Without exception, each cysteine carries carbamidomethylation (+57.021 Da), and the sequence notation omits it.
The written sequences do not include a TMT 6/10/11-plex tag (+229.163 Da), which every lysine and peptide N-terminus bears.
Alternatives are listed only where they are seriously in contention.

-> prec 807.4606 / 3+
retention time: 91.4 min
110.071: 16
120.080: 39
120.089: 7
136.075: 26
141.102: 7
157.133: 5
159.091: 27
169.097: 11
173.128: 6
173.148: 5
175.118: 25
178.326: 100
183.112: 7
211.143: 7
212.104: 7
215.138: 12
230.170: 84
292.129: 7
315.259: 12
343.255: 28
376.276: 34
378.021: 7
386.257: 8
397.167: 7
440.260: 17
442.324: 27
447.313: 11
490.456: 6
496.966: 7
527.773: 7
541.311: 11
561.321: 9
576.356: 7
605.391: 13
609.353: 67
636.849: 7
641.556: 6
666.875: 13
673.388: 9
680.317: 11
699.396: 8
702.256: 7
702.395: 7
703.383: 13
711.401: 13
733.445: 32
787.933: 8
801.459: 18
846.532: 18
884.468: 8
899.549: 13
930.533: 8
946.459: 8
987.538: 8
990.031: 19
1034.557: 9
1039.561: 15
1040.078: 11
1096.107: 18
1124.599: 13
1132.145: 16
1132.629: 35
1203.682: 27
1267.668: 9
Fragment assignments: 136.075 -> imm. Y, 159.091 -> imm. W, 175.118 -> y1, 230.170 -> tag ion, 315.259 -> a1, 343.255 -> b1, 442.324 -> b2, 561.321 -> y4, 605.391 -> b3, 609.353 -> y9++, 666.875 -> y10++, 733.445 -> b4, 787.933 -> y12++, 801.459 -> p-H2O+++, 846.532 -> b5, 930.533 -> b13++, 990.031 -> y15++, 1039.561 -> y16++, 1203.682 -> b8
Top candidate: LVYQIIEDAGNKGIWSR (confidence 0.99)
Modifications: only the fixed ones; Chemical formula: C105[13C]8H180N26[15N]2O30; Calculated mass: 2419.3629 Da; Share of listed intensity explained: 45%; Bonds covered: 9 of 16; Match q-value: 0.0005; Source protein: DNA-directed RNA polymerase III subunit RPC6 (POLR3F, Q9H1D9); Location: 94-110; Species: Homo sapiens; Observed mass: 2419.360 Da; Residues the ladder does not order: I6-E7, A9-G13, I14-S16

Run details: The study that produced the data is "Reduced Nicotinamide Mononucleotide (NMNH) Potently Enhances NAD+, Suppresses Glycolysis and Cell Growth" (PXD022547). The sample was taken from Homo sapiens. Sample details: material: cultured cells. The enzyme used for digestion was trypsin. MS2 spectra: HCD, acquired on Orbitrap Fusion Lumos.